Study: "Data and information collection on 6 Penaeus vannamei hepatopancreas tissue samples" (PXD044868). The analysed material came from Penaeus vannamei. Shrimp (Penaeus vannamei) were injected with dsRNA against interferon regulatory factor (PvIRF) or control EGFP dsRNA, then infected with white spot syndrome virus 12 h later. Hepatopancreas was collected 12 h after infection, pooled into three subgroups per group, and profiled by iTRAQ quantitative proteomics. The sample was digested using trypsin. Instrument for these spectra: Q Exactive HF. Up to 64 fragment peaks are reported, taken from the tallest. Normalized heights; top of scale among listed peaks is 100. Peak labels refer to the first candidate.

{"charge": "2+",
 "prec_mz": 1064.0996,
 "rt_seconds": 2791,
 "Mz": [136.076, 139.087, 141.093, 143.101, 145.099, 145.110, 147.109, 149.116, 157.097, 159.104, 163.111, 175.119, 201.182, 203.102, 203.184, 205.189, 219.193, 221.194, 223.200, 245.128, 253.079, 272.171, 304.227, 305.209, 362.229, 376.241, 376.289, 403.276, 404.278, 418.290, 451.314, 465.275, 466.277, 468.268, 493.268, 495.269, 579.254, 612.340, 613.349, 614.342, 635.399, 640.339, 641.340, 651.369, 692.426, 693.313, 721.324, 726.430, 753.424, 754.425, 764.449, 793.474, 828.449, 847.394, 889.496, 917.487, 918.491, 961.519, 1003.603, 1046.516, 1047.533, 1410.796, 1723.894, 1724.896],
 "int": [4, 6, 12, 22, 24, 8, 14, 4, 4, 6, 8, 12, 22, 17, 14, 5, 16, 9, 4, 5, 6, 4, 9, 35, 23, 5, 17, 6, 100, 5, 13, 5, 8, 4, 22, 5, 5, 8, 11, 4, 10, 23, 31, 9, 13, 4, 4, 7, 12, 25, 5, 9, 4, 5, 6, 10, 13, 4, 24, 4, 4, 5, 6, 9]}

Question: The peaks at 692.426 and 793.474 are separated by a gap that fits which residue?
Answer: The peaks are 101.048 apart, matching threonine (T) with residue mass 101.048.

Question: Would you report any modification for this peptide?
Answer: Yep: an iTRAQ 8-plex tag on the N-terminus and an iTRAQ 8-plex tag on K14.

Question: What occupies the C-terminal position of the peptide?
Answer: Residue: lysine (K).

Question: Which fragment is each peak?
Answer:
y1 451.31
y3 635.40
y4 692.43
y5 793.47
y7 1003.60
y10 1410.80
y13 1723.89
b1 404.28
b6 961.52
a1 376.29
immonium Y 136.08
cleaved tag 305.21
y13 isotope 1724.90

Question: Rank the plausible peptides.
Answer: [+304.2054]-VPESPFYPLTGPSK[+304.2054]
Assignment confidence: 99%

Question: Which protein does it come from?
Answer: Vitellogenin domain-containing protein (C7M84_007465, A0A423TC99), residues 790 to 803.